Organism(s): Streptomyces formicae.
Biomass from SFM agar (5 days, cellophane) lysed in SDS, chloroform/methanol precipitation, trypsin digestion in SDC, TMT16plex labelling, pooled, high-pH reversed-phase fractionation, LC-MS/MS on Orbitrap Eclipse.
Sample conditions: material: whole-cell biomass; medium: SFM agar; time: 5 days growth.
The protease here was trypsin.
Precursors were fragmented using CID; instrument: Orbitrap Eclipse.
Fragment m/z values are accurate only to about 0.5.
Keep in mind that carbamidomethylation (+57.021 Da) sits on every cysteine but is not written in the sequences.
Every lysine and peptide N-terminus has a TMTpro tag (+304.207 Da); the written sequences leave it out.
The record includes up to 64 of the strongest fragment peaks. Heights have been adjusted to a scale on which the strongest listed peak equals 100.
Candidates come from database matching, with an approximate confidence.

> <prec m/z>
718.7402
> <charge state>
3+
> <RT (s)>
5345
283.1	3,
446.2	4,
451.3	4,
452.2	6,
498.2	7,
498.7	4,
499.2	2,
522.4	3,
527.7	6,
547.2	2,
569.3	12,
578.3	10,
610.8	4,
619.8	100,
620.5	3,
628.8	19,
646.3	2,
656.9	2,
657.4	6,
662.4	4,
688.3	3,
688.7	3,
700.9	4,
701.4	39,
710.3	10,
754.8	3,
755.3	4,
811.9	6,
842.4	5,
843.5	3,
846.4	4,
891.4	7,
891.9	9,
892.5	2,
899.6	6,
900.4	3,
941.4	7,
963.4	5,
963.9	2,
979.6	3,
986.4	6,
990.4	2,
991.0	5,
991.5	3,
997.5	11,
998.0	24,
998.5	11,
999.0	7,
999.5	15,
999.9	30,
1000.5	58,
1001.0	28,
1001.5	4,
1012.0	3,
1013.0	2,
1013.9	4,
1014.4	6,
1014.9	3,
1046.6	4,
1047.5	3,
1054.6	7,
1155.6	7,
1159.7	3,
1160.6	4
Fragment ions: 646.3 = y5 | 842.4 = y7 | 899.6 = y8 | 1046.6 = y9 | 1159.7 = y10 | 628.8 = b7++ | 656.9 = b8++ | 891.9 = b12++ | 619.8 = b7-H2O++ or b7-NH3++ | 843.5 = y7 iso1 | 900.4 = y8 iso1 | 1047.5 = y9 iso1
Best hit: IYREEIFGPVLCVVR
Probability: 99%
PTMs: only the fixed ones
Elemental formula: C93[13C]7H161N23[15N]2O25S
Calculated mass: 2153.1992 Da
Precursor error: -0.2 ppm
Cleavages seen: 6 of 14
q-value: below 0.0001
Taxon: Streptomyces formicae
Observed mass: 2153.199 Da
Order not fixed by the main ion series: I1-E5, P9-V10, L11-C12, V13-R15